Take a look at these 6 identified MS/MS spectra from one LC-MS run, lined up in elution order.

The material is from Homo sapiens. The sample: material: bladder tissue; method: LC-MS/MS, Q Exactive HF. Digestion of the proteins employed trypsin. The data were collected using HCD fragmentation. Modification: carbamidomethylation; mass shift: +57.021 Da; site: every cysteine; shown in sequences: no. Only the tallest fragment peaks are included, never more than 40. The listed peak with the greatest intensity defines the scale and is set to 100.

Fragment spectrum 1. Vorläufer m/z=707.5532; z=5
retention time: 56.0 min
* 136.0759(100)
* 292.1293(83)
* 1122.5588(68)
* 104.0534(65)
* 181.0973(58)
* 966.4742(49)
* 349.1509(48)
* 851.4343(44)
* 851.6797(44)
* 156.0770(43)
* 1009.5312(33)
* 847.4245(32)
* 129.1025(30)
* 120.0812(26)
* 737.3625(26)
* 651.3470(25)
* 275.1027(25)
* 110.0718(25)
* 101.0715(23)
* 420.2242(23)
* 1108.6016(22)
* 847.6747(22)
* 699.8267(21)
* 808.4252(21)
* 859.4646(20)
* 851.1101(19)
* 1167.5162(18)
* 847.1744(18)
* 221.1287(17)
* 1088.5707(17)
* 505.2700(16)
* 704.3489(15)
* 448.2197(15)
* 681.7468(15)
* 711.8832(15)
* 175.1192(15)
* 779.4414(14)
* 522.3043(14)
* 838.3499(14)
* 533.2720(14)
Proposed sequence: MPSHQGAEQQQQQHHVFISQVVTEKEFLSR
Probability correct: 0.90
Next best: nothing close
Modifications: none; Bond coverage: 8 of 29; Source protein: Protein transport protein Sec31A (SEC31A, O94979); Position in protein: 412-441; Neutral mass: 3532.730 Da
Assignments: 104.05 = imm M | 1009.53 = y8 | 120.08 = imm F | 651.35 = y5 | 110.07 = imm H | 101.07 = imm Q | 1108.60 = y9 | 505.27 = y8^2 | 711.88 = y12^2 | 175.12 = y1 | 779.44 = y6 | 522.30 = y4 | 838.35 = b8

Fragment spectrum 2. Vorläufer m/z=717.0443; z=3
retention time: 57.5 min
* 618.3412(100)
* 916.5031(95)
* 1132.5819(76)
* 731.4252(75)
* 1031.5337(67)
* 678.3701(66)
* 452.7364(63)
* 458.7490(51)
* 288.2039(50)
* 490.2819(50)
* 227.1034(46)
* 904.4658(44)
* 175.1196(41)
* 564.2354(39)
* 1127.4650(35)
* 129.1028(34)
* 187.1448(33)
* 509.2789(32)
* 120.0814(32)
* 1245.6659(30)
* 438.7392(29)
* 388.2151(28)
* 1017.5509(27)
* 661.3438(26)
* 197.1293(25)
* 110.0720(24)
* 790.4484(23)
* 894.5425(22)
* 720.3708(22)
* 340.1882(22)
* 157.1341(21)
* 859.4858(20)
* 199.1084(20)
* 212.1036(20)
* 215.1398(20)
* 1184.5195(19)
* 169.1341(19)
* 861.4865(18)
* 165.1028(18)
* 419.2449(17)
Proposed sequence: KIHNANPELTDGQIQAMLR
Probability correct: 0.99
Next best: nothing close
Modifications: none; Bond coverage: 13 of 18; Source protein: Acetyl-CoA carboxylase 1 (ACACA, Q13085); Position in protein: 2231-2249; Neutral mass: 2148.111 Da
Assignments: 618.34 = y5 | 916.50 = y8 | 1132.58 = y10 | 731.43 = y6 | 1031.53 = y9 | 678.37 = b6 | 452.74 = b8^2 | 288.20 = y2 | 490.28 = y4 | 227.10 = internal PE | 904.47 = b8 | 175.12 = y1 | 187.14 = internal LT-CO | 509.28 = b9^2 | 1245.67 = y11 | 388.22 = b7^2 | 1017.55 = b9 | 661.34 = b6-NH3 | 197.13 = internal LT-H2O | 110.07 = imm H | 340.19 = internal PEL | 859.49 = y7 | 199.11 = internal PE-CO | 212.10 = internal NP | 215.14 = internal LT | 419.24 = y3

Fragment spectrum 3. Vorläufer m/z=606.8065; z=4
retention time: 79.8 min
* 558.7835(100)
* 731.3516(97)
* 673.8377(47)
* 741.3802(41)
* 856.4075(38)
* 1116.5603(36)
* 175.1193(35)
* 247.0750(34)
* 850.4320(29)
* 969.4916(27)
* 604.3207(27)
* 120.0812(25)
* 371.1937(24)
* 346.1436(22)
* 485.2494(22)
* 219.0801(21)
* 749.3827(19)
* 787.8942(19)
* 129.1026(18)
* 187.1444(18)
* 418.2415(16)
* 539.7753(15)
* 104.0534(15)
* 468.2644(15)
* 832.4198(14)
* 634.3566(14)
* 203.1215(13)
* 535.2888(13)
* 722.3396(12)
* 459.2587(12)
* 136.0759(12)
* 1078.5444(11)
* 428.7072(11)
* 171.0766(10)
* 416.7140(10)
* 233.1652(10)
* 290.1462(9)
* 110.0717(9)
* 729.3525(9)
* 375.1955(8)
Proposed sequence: KKYDVDTLDMVFLDHWKDR
Probability correct: 0.99
Next best: nothing close
Modifications: none; Bond coverage: 15 of 18; Source protein: Catechol O-methyltransferase (COMT, P21964); Position in protein: 178-196; Neutral mass: 2423.197 Da
Assignments: 558.78 = y8^2 | 731.35 = y11^2 | 673.84 = y10^2 | 741.38 = y5 | 856.41 = y6 | 1116.56 = y8 | 175.12 = y1 | 247.08 = internal DM | 850.43 = b7 | 969.49 = y7 | 604.32 = y4 | 120.08 = imm F | 371.19 = y5^2 | 346.14 = internal DMV | 485.25 = y7^2 | 219.08 = internal DM-CO | 749.38 = b6 | 787.89 = y12^2 | 129.10 = b2^2 | 418.24 = y3 | 539.78 = b9^2 | 104.05 = imm M | 832.42 = b7-H2O | 634.36 = b5 | 535.29 = b4 | 722.34 = y11-H2O^2 | 136.08 = imm Y | 1078.54 = b9 | 428.71 = y6^2 | 416.71 = b7-H2O^2 | 290.15 = y2 | 110.07 = imm H | 375.20 = b6^2

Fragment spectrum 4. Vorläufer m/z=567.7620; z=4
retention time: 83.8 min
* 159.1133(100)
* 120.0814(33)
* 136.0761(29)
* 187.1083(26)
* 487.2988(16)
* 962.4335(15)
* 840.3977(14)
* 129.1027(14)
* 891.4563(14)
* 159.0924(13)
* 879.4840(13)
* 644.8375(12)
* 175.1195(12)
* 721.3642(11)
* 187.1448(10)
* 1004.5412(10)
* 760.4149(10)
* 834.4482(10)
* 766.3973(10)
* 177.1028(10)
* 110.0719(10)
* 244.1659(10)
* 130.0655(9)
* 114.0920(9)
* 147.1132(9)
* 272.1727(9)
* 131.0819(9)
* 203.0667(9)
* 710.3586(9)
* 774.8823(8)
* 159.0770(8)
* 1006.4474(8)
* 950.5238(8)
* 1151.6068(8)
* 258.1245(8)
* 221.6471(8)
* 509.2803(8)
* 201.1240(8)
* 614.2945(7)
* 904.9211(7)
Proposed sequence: SVASDEMEMHFIMCLSKPR
Probability correct: 0.99
Next best: nothing close
Modifications: only the fixed ones; Bond coverage: 14 of 18; Source protein: E3 ubiquitin-protein ligase ZNRF1 (ZNRF1, Q8ND25); Position in protein: 151-169; Neutral mass: 2267.019 Da
Assignments: 159.11 = a2 | 120.08 = imm F | 187.11 = b2 | 487.30 = y4 | 962.43 = y15^2 | 840.40 = y13^2 | 891.46 = y7 | 644.84 = y10^2 | 175.12 = y1 | 1004.54 = y8 | 760.41 = y6 | 110.07 = imm H | 272.17 = y2 | 131.08 = internal AS-CO | 203.07 = internal SD | 710.36 = y11^2 | 774.88 = y12^2 | 159.08 = internal AS | 1151.61 = y9 | 201.12 = internal LS | 904.92 = y14^2

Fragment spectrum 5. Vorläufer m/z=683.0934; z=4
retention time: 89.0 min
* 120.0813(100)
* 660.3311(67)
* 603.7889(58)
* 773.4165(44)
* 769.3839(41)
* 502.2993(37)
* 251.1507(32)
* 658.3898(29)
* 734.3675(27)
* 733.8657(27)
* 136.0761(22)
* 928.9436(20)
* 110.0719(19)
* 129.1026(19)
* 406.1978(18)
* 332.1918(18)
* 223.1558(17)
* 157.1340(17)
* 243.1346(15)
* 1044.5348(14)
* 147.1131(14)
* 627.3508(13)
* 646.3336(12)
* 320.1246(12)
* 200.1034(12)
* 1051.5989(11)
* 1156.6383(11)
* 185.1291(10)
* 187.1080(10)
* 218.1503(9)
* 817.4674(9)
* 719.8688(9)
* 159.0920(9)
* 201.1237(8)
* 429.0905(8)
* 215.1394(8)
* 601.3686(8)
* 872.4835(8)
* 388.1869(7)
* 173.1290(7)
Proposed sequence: HLVGGERDPMNLFAFGDVDGVGINAK as its M+1 isotope
Probability correct: 0.90
Next best: nothing close
Modifications: none; Bond coverage: 14 of 25; Source protein: NHL repeat-containing protein 2 (NHLRC2, Q8NBF2); Position in protein: 448-473; Neutral mass: 2728.344 Da (M+1 peak)
Assignments: 120.08 = imm F | 660.33 = b12^2 | 603.79 = b11^2 | 773.42 = y8 | 769.38 = b14^2 | 502.30 = y5 | 251.15 = b2 | 658.39 = y7 | 734.37 = b13^2 isotope | 733.87 = b13^2 | 928.94 = b17^2 | 110.07 = imm H | 129.10 = y1-H2O | 332.19 = y3 | 223.16 = a2 | 1044.53 = y11 | 147.11 = y1 | 320.12 = internal FGD | 218.15 = y2 | 201.12 = y2-NH3 | 601.37 = y6 | 872.48 = y9

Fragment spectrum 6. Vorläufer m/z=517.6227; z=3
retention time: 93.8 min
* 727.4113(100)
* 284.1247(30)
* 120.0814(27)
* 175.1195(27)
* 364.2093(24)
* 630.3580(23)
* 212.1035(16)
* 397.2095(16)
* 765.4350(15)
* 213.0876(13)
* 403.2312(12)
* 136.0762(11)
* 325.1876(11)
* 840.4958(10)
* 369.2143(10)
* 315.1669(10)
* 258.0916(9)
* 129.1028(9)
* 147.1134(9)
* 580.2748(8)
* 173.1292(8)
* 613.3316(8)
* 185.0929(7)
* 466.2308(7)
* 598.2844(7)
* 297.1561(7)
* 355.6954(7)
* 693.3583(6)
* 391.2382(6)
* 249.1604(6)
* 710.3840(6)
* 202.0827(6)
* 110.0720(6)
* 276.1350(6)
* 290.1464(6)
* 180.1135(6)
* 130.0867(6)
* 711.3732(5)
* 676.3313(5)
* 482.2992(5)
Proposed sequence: NSLPDALLPNLLDR
Probability correct: 0.99
Next best: nothing close
Modifications: none; Bond coverage: 9 of 13; Source protein: Dedicator of cytokinesis protein 7 (DOCK7, Q96N67); Position in protein: 200-213; Neutral mass: 1549.846 Da
Assignments: 727.41 = y6 | 284.12 = internal PDA | 175.12 = y1 | 364.21 = y6^2 | 630.36 = y5 | 212.10 = internal PN | 397.21 = internal LPDA | 213.09 = internal PD | 403.23 = y3 | 325.19 = internal LPN | 840.50 = y7 | 315.17 = b3 | 580.27 = b6-H2O | 613.33 = y5-NH3 | 185.09 = internal PD-CO | 598.28 = b6 | 297.16 = b3-H2O | 355.70 = y6-NH3^2 | 693.36 = b7-H2O | 710.38 = y6-NH3 | 202.08 = b2 | 290.15 = y2 | 711.37 = b7